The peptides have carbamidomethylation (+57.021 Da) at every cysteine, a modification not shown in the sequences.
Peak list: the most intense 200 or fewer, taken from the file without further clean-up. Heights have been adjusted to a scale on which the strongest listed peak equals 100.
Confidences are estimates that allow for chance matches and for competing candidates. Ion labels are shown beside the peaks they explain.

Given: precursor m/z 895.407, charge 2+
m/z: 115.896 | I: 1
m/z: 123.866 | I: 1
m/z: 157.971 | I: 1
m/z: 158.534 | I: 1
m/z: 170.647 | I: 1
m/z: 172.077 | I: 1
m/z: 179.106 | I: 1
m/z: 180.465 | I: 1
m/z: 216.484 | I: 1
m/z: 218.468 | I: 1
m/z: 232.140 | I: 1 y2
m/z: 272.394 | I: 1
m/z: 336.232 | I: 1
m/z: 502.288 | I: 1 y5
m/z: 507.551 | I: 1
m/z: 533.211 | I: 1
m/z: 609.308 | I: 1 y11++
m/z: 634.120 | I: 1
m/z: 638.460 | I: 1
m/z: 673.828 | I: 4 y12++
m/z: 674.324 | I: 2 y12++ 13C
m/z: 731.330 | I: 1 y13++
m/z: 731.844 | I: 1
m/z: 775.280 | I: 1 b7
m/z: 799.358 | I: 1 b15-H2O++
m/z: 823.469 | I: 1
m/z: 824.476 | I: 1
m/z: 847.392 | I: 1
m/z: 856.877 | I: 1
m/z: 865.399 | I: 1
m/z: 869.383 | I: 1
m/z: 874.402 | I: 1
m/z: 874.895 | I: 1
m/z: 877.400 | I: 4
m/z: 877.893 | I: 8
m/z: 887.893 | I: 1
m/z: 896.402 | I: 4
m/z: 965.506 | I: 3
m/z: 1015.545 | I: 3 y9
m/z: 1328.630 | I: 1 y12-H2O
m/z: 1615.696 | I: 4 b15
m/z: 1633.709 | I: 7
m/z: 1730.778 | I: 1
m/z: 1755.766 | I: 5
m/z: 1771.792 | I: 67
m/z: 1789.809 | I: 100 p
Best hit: QAEDESDREVEGGRGR
Reliability: weak
Not ruled out: none in contention

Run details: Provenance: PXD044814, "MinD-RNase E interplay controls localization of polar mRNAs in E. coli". The analysed material came from Escherichia coli. Conditions of this sample: strain: chi1488 (minicell-producing); material: minicells (cell poles); extract: anti-GFP pull-down of MS2-GFP-bound RNA, on-bead tryptic digest. Digestion enzyme: trypsin. Instrument of acquisition: Q Exactive Plus. The peak lists were processed by MaxQuant, which moves fragments of known charge to their 1+ m/z.